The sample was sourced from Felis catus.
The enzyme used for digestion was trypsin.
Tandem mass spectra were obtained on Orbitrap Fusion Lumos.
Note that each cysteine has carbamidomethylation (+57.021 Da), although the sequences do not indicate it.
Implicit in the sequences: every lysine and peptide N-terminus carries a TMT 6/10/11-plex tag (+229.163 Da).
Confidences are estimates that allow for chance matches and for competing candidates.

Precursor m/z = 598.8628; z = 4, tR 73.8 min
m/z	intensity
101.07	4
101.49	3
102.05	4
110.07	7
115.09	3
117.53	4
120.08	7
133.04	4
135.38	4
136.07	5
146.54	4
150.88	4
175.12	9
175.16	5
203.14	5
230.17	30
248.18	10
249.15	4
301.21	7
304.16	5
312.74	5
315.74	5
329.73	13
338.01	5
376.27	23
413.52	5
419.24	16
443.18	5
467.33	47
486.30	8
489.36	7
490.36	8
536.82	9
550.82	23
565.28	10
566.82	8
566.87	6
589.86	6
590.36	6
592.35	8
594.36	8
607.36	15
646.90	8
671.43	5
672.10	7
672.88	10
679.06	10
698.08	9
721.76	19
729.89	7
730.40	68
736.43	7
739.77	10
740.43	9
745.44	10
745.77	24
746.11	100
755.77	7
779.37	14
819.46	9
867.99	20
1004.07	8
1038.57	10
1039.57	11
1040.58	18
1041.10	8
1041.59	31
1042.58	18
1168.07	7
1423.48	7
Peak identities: {"E immonium": 102.05, "cleaved tag": 230.17, "b1": 301.21, "b2^2": 329.73, "y1": 376.27, "y4^2": 467.33, "b5^2": 486.30, "b6^2": 550.82, "y6^2": 590.36, "p-18^4": 594.36, "b7^2": 607.36, "y7^2": 646.90, "b8^2": 672.88, "y12^3": 698.08, "b9^2": 730.40, "y10^2": 819.46, "y11^2": 867.99}
Candidate peptides:
1. AKPSEELMDISKK	high
Mods: only the fixed ones | Theoretical neutral mass: 2391.4219 Da | Precursor mass error: +0.1 ppm | Intensity explained: 36% | Backbone bonds with an ion: 9 of 12 | Precursor neutral mass: 2391.422 Da